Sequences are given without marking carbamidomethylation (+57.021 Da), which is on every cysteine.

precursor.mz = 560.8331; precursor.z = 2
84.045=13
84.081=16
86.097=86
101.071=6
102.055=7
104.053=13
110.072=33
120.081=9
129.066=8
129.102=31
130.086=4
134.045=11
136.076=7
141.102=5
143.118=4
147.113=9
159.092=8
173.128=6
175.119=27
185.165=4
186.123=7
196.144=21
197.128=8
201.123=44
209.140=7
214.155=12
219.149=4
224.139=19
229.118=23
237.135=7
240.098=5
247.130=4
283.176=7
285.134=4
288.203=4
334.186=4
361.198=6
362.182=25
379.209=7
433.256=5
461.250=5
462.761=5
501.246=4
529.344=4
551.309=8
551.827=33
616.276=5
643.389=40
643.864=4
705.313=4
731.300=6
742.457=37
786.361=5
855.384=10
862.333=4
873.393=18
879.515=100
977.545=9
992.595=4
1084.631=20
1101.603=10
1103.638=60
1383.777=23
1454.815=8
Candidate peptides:
1. QLHVNQLIR	99%
Modifications: none
Error: +0.3 ppm
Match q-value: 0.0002
Measured neutral mass: 1119.652 Da
Order not shown by the fragments: Q6-L7
Ions assigned:
84.045: imm(Q-NH3)
86.097: imm(L/I)
101.071: a1+
110.072: imm(H)
175.119: y1+
209.140: internal HV-CO
214.155: a2+
224.139: b2-H2O+
237.135: internal HV
288.203: y2+
361.198: b3-H2O+
362.182: b3-NH3+
379.209: b3+
461.250: b4-NH3+
529.344: y4+
551.827: precursor-H2O++
643.389: y5+
742.457: y6+
879.515: y7+
992.595: y8+

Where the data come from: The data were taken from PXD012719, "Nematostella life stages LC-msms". Organism: Nematostella vectensis. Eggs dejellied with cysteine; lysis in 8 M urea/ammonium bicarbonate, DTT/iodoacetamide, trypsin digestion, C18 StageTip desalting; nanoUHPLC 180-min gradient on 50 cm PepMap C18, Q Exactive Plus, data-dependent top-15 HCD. Digested with trypsin. The peak lists were processed by MaxQuant, which moves fragments of known charge to their 1+ m/z.